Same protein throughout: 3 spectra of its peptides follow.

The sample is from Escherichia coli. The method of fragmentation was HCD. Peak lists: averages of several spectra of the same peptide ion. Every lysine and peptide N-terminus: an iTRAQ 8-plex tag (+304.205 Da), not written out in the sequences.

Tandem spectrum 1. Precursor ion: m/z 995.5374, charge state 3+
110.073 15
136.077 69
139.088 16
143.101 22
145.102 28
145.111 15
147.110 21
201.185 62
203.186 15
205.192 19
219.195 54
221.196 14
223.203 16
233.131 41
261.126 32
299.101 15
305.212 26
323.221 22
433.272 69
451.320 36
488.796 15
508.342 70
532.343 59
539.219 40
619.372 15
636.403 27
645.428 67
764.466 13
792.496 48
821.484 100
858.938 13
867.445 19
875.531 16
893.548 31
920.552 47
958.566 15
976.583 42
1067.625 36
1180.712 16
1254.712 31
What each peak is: 451.32 -> y1 +K, 508.34 -> y2 +G, 636.40 -> y3 +Q, 764.47 -> y4 +Q, 821.48 -> y5 +G, 920.55 -> y6 +V, 1067.63 -> y7 +F, 1180.71 -> y8 +L, 433.27 -> b1 +Q, 532.34 -> b2 +V, 645.43 -> b3 +L, 792.50 -> b4 +F, 893.55 -> b5 +T, 1254.71 -> b8 +TPY, 619.37 -> y3-NH3, 875.53 -> b5-H2O, 976.58 -> b6-H2O, 233.13 -> internal PY-CO, 261.13 -> internal PY, 539.22 -> internal PYYD, 136.08 -> Imm-Y, 305.21 -> intact tag
Call: QVLFTTPYYDNSALFVGQQGK
Confidence: 99%
Alternative assignments: none close

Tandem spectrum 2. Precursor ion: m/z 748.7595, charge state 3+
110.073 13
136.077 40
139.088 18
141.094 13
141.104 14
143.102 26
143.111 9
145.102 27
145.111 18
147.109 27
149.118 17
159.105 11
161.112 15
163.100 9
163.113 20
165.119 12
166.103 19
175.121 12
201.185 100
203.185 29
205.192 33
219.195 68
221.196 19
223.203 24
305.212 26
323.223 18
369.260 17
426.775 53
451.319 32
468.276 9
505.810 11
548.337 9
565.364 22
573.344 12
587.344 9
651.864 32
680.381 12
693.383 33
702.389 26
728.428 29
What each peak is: 451.32 -> y1 +K, 565.36 -> y2 +N, 728.43 -> y3 +Y, 369.26 -> b1²⁺ +K, 426.78 -> b2²⁺ +D, 505.81 -> b4²⁺ +GT, 587.34 -> b5²⁺ +Y, 651.86 -> b6²⁺ +E, 702.39 -> b7²⁺ +T, 548.34 -> y2-NH3, 693.38 -> b7-H2O²⁺, 136.08 -> Imm-Y, 305.21 -> intact tag
Call: KDGTYETIYNK
Confidence: 99%
Alternative assignments: none close

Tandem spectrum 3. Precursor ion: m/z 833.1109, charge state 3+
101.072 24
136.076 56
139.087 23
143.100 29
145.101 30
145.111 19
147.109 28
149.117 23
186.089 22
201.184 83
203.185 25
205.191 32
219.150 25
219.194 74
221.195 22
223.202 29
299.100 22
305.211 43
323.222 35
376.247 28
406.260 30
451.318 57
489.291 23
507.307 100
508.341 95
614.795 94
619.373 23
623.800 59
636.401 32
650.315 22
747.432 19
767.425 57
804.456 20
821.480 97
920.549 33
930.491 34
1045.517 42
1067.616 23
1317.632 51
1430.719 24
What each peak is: 451.32 -> y1 +K, 508.34 -> y2 +G, 636.40 -> y3 +Q, 821.48 -> y5 +GQ, 920.55 -> y6 +V, 1067.62 -> y7 +F, 406.26 -> b1 +T, 507.31 -> b2 +T, 767.43 -> b4 +PY, 930.49 -> b5 +Y, 1045.52 -> b6 +D, 1317.63 -> b9 +NSA, 1430.72 -> b10 +L, 619.37 -> y3-NH3, 747.43 -> y4-NH3, 804.46 -> y5-NH3, 186.09 -> internal GQ, 101.07 -> Imm-Q, 136.08 -> Imm-Y, 305.21 -> intact tag
Call: TTPYYDNSALFVGQQGK
Confidence: 99%
Alternative assignments: none close

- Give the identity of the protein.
  Putative ABC transporter arginine-binding protein 2 (artI, P30859).

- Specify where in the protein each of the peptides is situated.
  QVLFTTPYYDNSALFVGQQGK (97-117), TTPYYDNSALFVGQQGK (101-117), KDGTYETIYNK (229-239).

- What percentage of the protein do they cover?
  Out of 243 residues, 32; that is 13%.